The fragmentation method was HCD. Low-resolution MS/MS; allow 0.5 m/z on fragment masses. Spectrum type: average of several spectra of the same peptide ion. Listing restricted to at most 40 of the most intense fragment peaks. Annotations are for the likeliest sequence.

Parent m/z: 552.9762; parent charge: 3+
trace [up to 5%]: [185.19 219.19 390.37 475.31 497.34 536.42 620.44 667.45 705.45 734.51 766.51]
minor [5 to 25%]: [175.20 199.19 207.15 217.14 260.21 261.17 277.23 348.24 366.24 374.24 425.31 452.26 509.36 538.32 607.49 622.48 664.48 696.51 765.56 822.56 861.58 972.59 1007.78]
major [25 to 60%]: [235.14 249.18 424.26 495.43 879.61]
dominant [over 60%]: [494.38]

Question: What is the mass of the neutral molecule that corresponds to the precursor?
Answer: It is 1655.907 Da, since (m/z − 1.00728) × 3 gives that value.

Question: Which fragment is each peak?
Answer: 260.21: y(2), 199.19: y(3)^2, 494.38: y(4), 607.49: y(5), 664.48: y(6), 765.56: y(7), 822.56: y(8), 879.61: y(9), 277.23: b(2), 424.26: b(3), 497.34: b(9)^2, 861.58: y(9)-18, 249.18: a(2), 374.24: y(11)^3 or y(7)-18^2, 509.36: a(4) or y(14)-18^3, 425.31: b(3)+i, 495.43: y(4)+i, 766.51: y(7)+i

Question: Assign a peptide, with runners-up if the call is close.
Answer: LYM[+15.9949]LLQGGTGIPHLK
Conf.: confident, 99%

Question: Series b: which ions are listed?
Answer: b2, b3 and b9.